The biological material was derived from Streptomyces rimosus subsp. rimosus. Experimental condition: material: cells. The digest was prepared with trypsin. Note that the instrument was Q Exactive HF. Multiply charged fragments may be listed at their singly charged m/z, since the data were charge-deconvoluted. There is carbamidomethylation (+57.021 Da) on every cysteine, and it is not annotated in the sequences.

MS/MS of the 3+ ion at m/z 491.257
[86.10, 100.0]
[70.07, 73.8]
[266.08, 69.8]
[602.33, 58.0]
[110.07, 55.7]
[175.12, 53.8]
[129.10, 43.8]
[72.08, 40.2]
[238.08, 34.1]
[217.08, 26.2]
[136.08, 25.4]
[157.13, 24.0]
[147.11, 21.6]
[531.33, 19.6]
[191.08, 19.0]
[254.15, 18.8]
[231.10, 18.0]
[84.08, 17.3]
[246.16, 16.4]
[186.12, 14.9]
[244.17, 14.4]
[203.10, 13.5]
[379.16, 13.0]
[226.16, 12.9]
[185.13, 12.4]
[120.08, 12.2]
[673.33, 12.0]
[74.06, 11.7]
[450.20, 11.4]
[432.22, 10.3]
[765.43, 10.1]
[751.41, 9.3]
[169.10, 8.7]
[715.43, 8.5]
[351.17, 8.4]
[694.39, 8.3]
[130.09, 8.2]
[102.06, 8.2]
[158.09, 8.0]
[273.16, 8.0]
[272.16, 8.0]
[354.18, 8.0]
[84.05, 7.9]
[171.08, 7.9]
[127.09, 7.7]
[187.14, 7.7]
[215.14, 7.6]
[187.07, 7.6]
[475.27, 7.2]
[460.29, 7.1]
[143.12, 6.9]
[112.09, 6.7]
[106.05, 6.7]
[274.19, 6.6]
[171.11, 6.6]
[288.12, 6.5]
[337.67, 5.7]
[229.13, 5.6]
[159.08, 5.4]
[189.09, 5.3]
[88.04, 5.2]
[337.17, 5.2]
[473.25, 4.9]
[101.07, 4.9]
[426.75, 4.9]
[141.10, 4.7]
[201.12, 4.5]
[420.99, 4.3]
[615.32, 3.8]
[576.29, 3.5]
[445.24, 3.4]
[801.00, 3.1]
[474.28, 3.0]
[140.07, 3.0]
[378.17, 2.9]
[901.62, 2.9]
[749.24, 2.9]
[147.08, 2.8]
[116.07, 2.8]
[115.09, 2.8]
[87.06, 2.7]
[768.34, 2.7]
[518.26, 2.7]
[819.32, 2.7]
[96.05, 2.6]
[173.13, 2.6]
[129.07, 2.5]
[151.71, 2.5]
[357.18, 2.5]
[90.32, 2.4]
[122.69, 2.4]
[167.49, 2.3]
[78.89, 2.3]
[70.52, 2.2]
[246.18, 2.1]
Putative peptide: LAPKPYEPGSGMPK
How sure: 0.90
Modified residues: none; Formula: C67H106N16O19S; Calculated monoisotopic mass: 1470.7541 Da; Intensity explained: 35%; Cleavages seen: 6 of 13; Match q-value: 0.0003; Protein's organism: Streptomyces rimosus; Neutral mass: 1470.749 Da
Assigned peaks: 86.10 imm. L/I; 70.07 imm. P; 129.10 y1-H2O; 136.08 imm. Y; 157.13 a2; 147.11 y1; 84.08 imm. K-NH3; 244.17 y2; 226.16 y2-H2O; 185.13 b2; 673.33 y7; 74.06 y1^2; 432.22 y4; 130.09 y1-NH3; 102.06 imm. E; 84.05 imm. E-H2O; 337.17 y7^2; 615.32 int PKPYE; 576.29 y6; 518.26 int KPYE